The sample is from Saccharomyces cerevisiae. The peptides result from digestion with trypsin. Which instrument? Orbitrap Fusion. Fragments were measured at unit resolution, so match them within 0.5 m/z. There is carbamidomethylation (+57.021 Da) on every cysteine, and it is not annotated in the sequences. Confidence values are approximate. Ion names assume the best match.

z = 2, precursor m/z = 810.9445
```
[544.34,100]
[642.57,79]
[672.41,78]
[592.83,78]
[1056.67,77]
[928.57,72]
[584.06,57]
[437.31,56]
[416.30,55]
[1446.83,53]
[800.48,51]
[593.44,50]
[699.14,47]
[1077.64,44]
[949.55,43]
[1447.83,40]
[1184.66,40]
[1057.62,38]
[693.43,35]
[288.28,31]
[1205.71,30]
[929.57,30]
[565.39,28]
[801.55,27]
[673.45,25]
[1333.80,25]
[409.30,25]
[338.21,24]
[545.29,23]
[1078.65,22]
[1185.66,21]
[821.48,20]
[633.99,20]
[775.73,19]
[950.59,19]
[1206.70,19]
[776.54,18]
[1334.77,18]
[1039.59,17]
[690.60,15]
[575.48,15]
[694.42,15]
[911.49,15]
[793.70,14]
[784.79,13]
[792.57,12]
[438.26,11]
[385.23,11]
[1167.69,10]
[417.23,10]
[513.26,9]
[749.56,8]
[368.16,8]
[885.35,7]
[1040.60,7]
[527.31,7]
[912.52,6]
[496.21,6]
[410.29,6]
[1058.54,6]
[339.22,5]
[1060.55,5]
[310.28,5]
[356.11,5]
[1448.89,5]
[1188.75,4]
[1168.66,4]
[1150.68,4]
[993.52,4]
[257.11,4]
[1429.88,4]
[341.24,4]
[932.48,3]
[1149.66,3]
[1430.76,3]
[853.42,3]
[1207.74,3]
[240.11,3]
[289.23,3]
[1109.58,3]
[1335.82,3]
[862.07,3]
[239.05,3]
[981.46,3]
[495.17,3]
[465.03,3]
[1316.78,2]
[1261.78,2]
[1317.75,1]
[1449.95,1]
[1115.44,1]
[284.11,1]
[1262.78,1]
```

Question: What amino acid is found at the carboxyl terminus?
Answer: Arginine [R].

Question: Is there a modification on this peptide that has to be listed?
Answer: Yes, cyclisation to pyroglutamate on the N-terminus.

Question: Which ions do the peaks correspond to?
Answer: 288.28 (y2), 416.30 (y3), 544.34 (y4), 672.41 (y5), 800.48 (y6), 928.57 (y7), 465.03 (y7 2+), 1056.67 (y8), 1184.66 (y9), 592.83 (y9 2+), 642.57 (y10 2+), 699.14 (y11 2+), 338.21 (b3), 437.31 (b4), 565.39 (b5), 693.43 (b6), 821.48 (b7), 949.55 (b8), 1077.64 (b9), 1205.71 (b10), 1333.80 (b11), 1446.83 (b12), 527.31 (y4-NH3), 911.49 (y7-NH3), 1039.59 (y8-NH3), 1167.69 (y9-NH3), 932.48 (b8-NH3), 1060.55 (b9-NH3), 1188.75 (b10-NH3), 1316.78 (b11-NH3), 1429.88 (b12-NH3), 310.28 (a3), 409.30 (a4), 417.23 (y3 isotope), 438.26 (b4 isotope), 545.29 (y4 isotope), 673.45 (y5 isotope), 694.42 (b6 isotope), 801.55 (y6 isotope), 912.52 (y7-NH3 isotope), 929.57 (y7 isotope), 950.59 (b8 isotope), 1040.60 (y8-NH3 isotope), 1057.62 (y8 isotope), 1078.65 (b9 isotope), 1168.66 (y9-NH3 isotope), 1185.66 (y9 isotope), 1206.70 (b10 isotope), 1317.75 (b11-NH3 isotope), 1334.77 (b11 isotope), 1430.76 (b12-NH3 isotope), 1447.83 (b12 isotope)

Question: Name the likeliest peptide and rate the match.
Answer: [Gln->pyro-Glu]-QLLVQQQQQQQLR
Confidence in the match: firm
Not ruled out: n/a

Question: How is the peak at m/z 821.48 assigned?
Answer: Peak at m/z 821.48, assigned b7: the first 7 residues (QLLVQQQ), charge 1+.

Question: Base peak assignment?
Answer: That's y4 at m/z 544.34, in other words the last 4 residues (QQLR), charge 1+.

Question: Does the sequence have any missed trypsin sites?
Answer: Zero missed sites.

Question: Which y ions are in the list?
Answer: y2, y3, y4, y5, y6, y7, y8, y9, y10 and y11.